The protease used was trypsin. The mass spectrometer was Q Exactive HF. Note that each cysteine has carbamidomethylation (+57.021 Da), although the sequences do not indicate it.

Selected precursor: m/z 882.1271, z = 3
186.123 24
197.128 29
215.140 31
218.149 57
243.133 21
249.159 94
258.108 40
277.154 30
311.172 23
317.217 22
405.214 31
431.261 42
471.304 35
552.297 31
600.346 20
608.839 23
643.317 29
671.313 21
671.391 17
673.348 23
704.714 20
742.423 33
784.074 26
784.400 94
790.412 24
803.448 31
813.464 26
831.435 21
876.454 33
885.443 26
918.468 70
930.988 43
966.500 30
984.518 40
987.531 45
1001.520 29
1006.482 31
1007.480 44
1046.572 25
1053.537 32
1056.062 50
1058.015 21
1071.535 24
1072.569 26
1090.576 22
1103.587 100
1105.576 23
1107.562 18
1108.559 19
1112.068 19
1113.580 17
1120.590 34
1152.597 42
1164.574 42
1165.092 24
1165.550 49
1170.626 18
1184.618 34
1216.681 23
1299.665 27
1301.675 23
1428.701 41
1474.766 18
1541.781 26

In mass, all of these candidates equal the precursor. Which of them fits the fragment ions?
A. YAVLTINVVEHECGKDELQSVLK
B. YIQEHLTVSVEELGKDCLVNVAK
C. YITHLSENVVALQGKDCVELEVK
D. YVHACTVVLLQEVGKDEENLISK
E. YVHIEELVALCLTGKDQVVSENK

Best fit: B
Matched fragment ions of the b and y series: 0 for A, 31 for B, 3 for C, 0 for D and 5 for E.

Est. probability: 0.99
Peak identities: 218.149: y2, 317.217: y3, 431.261: y4, 803.448: y7, 918.468: y8, 1046.572: y9, 1103.587: y10, 552.297: y10^2, 1216.681: y11, 608.839: y11^2, 673.348: y12^2, 1474.766: y13, 930.988: y17^2, 987.531: y18^2, 1056.062: y19^2, 1120.590: y20^2, 1184.618: y21^2, 277.154: b2, 405.214: b3, 671.313: b5, 784.400: b6, 885.443: b7, 984.518: b8, 1071.535: b9, 1170.626: b10, 1299.665: b11, 1428.701: b12, 1541.781: b13, 1058.015: b18^2, 1107.562: b19^2, 1164.574: b20^2, 1112.068: y20-NH3^2, 966.500: b8-H2O, 1053.537: b9-H2O, 1152.597: b10-H2O, 249.159: a2, 643.317: a5, 876.454: precursor-NH3^3, 186.123: int. GK, 197.128: int. LT-H2O, 215.140: int. LT, 243.133: int. EL, 258.108: int. QE